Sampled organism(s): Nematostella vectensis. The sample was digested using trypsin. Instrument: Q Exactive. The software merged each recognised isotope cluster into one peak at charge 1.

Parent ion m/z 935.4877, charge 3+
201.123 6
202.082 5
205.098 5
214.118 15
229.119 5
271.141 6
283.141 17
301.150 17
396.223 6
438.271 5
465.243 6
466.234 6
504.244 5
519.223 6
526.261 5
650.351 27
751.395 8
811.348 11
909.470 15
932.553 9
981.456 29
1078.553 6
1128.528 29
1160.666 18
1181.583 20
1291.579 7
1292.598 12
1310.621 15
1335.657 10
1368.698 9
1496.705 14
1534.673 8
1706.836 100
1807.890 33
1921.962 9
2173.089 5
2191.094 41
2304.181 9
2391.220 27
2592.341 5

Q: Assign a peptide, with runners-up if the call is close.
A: VNSLSIGNVLTPLWESNASATPDYKK [99%]

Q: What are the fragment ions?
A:
SL internal	201.123
NS internal	202.082
b2	214.118
GNV internal	271.141
b3-H2O	283.141
b3	301.150
b4-H2O	396.223
y3	438.271
PDYK internal	504.244
y5	650.351
y6	751.395
y8	909.470
y11	1181.583
y12	1310.621
y13	1496.705
y15	1706.836
y16	1807.890
y20-H2O	2173.089
y20	2191.094
y21	2304.181
y22	2391.220

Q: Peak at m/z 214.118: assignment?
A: It is b2 at m/z 214.118: the first 2 residues (VN), charge 1+.

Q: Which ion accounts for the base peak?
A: The m/z 1706.836 peak is y15, meaning the last 15 residues (PLWESNASATPDYKK), charge 1+.